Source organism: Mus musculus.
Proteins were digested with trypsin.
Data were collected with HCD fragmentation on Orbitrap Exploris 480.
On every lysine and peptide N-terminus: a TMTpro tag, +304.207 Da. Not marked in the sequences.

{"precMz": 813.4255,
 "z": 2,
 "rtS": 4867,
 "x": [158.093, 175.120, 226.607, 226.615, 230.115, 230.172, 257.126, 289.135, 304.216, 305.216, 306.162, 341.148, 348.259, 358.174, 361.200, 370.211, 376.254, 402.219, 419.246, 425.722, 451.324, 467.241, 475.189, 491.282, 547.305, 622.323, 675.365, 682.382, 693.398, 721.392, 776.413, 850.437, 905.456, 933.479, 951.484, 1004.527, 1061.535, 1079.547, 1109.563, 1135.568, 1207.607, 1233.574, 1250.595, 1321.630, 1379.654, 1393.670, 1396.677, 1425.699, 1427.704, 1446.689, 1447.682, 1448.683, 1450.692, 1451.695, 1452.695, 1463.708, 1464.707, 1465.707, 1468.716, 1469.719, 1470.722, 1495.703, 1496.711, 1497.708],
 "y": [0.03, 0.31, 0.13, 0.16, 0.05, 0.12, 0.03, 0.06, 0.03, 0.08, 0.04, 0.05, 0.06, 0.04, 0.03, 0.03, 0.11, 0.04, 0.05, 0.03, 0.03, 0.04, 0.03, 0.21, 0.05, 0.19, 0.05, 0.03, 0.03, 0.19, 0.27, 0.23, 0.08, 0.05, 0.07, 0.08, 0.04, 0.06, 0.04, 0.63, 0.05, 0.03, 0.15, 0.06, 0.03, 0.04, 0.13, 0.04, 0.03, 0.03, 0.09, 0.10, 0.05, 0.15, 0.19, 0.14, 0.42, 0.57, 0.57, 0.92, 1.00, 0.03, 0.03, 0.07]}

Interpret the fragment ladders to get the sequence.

The precursor sits at m/z 813.4255 with charge 2+, so the neutral mass is 1624.836 Da.

From the C-terminus, the y series, with water plus one proton (19.018) as its origin:
y1 175.120: +156.102 = R
y2 306.162: +131.042 = M
y3 419.246: +113.084 = L/I
y4 547.305: +128.059 = Q
y5 675.365: +128.060 = Q
y6 776.413: +101.048 = T
y7 905.456: +129.043 = E
y8 1004.527: +99.071 = V
y9 1135.568: +131.041 = M
y10 1250.595: +115.027 = D
Final y -> MH+: 375.25 = A with the terminal +304.21

The b series goes from the N-terminus, and its starting value is a proton (1.007):
b1 376.254: +375.247 = A with the terminal +304.21
b2 491.282: +115.028 = D
b3 622.323: +131.041 = M
b4 721.392: +99.069 = V
b5 850.437: +129.045 = E
b6 951.484: +101.047 = T
b7 1079.547: +128.063 = Q
b8 1207.607: +128.060 = Q
From the last b ion to the whole peptide (MH+, less water): 400.23 = a gap (residues unknown)

Calculated mass 1624.824 Da; matched peptide ADMVETQQLMR. The mass differences alone cannot distinguish L from I.

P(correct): 99%
Fragment ions:
158.093,y1-NH3
175.120,y1
289.135,y2-NH3
305.216,whole tag
306.162,y2
348.259,a1
358.174,internal TQQ
370.211,internal QQL
376.254,b1
402.219,y3-NH3
419.246,y3
475.189,internal DMVE
491.282,b2
547.305,y4
622.323,b3
675.365,y5
693.398,a4
721.392,b4
776.413,y6
850.437,b5
905.456,y7
933.479,b6-H2O
951.484,b6
1004.527,y8
1061.535,b7-H2O
1079.547,b7
1135.568,y9
1207.607,b8
1233.574,y10-NH3
1250.595,y10